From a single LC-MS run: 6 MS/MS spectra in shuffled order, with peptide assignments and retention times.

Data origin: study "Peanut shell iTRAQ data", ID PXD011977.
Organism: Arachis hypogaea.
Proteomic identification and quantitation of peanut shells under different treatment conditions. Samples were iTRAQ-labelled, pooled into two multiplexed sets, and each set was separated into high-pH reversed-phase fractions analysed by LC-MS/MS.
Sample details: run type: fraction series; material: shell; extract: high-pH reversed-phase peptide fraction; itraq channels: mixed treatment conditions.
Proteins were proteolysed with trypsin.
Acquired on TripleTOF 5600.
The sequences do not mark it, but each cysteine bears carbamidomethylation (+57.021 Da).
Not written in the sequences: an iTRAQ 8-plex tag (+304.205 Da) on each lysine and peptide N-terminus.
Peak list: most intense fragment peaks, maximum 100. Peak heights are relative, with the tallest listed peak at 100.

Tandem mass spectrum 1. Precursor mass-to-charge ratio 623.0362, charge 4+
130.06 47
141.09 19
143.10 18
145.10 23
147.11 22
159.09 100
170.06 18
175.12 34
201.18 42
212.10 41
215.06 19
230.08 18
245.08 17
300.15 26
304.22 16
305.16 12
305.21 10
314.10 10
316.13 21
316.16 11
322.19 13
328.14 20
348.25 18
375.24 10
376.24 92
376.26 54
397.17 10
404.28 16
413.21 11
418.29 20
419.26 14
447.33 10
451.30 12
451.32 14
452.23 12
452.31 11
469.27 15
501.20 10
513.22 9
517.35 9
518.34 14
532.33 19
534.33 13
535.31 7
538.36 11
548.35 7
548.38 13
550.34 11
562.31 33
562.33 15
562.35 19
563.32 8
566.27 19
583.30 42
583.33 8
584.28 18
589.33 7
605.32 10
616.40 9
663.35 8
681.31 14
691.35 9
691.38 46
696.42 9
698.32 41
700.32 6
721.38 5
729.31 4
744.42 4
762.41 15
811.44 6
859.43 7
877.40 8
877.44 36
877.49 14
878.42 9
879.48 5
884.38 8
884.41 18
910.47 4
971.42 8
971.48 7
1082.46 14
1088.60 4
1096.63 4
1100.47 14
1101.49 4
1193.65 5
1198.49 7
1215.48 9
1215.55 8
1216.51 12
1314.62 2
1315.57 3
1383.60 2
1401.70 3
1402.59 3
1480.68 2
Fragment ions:
159.09 W immonium
691.38 b3
583.30 y4
698.32 y5
877.44 b5
175.12 y1
566.27 y4-NH3
348.25 a1
884.41 y6
762.41 b4
562.33 b2
1100.47 y8
681.31 y5-NH3
1082.46 y8-H2O
322.19 y2
534.33 a2
452.23 y3-NH3
305.16 y2-NH3
305.21 tag ion
1215.48 y9
971.42 y7
859.43 b5-H2O
1198.49 y9-NH3
1383.60 y11-H2O
First choice: AWEADPNSVDESWDNFFR
Assignment confidence: 99%
tR = 51.2 min

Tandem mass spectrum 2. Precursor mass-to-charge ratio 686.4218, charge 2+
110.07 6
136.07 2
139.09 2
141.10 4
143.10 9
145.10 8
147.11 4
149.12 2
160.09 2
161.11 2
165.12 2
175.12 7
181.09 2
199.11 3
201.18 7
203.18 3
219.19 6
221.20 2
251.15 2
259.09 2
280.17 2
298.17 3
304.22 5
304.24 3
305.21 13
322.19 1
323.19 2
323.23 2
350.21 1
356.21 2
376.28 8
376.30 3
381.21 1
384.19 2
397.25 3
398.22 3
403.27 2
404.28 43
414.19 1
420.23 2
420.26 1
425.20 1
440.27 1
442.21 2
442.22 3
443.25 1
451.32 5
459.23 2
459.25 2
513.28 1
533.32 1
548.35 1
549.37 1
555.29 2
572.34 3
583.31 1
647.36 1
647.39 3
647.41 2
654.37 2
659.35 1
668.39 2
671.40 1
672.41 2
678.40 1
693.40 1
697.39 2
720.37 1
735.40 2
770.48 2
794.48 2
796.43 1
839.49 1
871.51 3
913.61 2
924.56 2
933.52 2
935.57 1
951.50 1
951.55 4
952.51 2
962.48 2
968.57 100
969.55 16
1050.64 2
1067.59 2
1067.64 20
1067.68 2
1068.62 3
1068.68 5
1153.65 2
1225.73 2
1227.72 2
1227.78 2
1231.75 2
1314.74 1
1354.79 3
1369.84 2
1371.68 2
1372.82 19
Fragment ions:
968.57 y8
404.28 b1
175.12 y1
110.07 H immonium
951.55 y8-NH3
572.34 y4
442.22 y3-NH3
871.51 y7
398.22 internal LHF
199.11 internal PT
397.25 internal PTVV
647.39 internal PTVVLH
770.48 y6
1050.64 b7
251.15 internal LH
654.37 y5-NH3
555.29 y4-NH3
459.25 y3
913.61 b6
671.40 y5
322.19 y2
First choice: VPTVVLHFR
Assignment confidence: 99%
tR = 22.7 min

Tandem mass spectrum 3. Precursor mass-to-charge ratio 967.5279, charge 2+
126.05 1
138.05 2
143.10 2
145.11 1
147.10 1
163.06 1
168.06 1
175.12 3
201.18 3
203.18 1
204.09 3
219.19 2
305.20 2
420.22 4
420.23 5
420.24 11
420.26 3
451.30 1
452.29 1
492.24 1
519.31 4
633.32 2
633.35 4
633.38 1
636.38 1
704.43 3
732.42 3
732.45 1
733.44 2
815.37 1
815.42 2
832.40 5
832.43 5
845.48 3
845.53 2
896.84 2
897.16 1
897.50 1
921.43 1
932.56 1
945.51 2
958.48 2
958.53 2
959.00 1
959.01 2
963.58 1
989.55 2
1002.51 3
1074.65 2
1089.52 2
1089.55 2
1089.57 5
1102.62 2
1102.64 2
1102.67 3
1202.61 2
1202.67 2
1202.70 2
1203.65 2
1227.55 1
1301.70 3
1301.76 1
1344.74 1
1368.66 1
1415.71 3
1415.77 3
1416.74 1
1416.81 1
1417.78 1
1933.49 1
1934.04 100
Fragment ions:
1934.04 parent
420.24 b1
633.35 b3
519.31 b2
732.42 b4
175.12 y1
704.43 a4
1002.51 y10
1301.70 y13
959.01 parent-NH3++
958.53 parent-H2O++
1102.64 b8
945.51 y9
989.55 b7
1089.55 y11
492.24 y4
First choice: DVNVISGLPAATSTER
Assignment confidence: 99%
tR = 21.7 min

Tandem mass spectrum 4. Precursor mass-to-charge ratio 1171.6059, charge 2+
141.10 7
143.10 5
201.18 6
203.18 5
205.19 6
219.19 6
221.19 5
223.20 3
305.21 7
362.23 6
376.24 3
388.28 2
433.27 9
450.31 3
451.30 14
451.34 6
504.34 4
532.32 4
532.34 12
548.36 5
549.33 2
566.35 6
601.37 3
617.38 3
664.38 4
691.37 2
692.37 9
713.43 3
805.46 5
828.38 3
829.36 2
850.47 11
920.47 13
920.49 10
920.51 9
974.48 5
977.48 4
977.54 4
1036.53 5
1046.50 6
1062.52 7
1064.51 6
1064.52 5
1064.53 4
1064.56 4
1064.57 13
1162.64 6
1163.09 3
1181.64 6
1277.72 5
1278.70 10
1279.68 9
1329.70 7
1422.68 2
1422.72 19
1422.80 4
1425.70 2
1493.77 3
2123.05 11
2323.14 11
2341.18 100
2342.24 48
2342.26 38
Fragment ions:
1422.72 y10
920.47 b6
532.34 b3
850.47 y4
1278.70 y8
433.27 b2
692.37 b4
1329.70 b11
1181.64 y7
566.35 y2
362.23 b1
1046.50 b8-H2O
1036.53 a8
805.46 b5
1064.53 b8
504.34 a3
1163.09 parent-NH3++
549.33 y2-NH3
First choice: GAVCLDGSPPAYHFDK
Assignment confidence: 99%
tR = 19.3 min

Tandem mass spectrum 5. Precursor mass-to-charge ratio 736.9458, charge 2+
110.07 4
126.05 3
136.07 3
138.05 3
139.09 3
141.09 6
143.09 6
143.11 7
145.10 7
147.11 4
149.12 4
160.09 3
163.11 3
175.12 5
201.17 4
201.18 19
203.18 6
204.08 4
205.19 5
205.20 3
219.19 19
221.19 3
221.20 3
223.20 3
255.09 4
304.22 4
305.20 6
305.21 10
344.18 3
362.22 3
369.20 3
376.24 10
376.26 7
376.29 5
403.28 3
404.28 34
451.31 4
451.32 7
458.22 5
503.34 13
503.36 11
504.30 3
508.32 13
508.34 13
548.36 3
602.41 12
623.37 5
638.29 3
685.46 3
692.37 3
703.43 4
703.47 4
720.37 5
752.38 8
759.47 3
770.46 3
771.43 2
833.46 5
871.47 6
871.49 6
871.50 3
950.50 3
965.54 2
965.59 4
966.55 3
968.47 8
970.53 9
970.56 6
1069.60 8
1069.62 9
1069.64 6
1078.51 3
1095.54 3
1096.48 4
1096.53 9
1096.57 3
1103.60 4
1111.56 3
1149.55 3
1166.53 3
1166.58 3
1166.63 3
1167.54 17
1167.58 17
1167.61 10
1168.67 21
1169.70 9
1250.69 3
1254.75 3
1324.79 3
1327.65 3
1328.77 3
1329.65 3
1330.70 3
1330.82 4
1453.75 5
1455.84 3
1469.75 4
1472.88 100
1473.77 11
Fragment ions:
404.28 b1
508.34 y2
503.34 b2
602.41 b3
305.21 tag ion
1069.62 y7
451.32 y1
871.49 y5
970.56 y6
376.29 a1
623.37 y3
703.47 b4
685.46 b4-H2O
965.54 b6
First choice: VVVTFDGK
Assignment confidence: 99%
tR = 19.3 min

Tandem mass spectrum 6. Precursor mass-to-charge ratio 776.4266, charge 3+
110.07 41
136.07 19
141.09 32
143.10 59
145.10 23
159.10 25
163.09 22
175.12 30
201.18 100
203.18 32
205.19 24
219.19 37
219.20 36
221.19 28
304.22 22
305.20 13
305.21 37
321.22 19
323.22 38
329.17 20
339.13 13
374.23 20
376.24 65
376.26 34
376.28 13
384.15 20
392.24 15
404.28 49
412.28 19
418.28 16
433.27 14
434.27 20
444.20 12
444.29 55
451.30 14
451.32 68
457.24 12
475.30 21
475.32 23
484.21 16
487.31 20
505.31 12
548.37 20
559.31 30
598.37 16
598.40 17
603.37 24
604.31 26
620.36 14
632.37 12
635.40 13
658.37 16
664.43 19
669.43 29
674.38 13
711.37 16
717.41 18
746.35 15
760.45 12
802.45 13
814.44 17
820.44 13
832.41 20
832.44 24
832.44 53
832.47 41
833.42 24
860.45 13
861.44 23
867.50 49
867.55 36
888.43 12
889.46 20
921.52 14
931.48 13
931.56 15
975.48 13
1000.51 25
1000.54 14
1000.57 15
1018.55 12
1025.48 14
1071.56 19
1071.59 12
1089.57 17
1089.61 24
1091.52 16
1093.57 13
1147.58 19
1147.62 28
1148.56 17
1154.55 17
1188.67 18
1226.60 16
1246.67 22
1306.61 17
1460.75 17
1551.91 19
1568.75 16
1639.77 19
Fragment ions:
451.32 y1
832.44 b5
376.26 b1
669.43 y3
603.37 b3
475.32 b2
434.27 y5++
1071.56 b8-H2O
717.41 b4
1188.67 b9
814.44 b5-H2O
1089.57 b8
1460.75 b12
1000.54 b7-H2O
921.52 y6-NH3
1018.55 b7
First choice: AVQNDVSAVSNAPTAFK
Assignment confidence: 99%
tR = 22.5 min